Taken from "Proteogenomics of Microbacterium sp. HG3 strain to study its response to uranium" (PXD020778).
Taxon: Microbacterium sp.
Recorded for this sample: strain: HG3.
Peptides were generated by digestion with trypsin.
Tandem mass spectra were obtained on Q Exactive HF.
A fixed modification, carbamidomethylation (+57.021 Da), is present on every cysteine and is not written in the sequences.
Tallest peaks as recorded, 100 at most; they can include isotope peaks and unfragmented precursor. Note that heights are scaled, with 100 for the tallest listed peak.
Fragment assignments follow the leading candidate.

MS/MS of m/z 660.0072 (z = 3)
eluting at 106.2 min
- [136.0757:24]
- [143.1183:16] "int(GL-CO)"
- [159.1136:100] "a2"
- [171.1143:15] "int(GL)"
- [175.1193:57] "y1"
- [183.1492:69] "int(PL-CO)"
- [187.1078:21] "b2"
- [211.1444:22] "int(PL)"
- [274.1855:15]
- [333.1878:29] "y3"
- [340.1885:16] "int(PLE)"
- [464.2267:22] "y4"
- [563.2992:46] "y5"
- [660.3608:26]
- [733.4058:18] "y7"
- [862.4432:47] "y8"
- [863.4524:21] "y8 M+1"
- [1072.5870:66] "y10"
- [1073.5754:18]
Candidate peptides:
1) SVETSMGLTPLEGLVMGTR (90%)
PTMs: none | Elemental formula: C83H144N22O29S2 | Cleavages seen: 8 of 18 | Observed mass: 1977.000 Da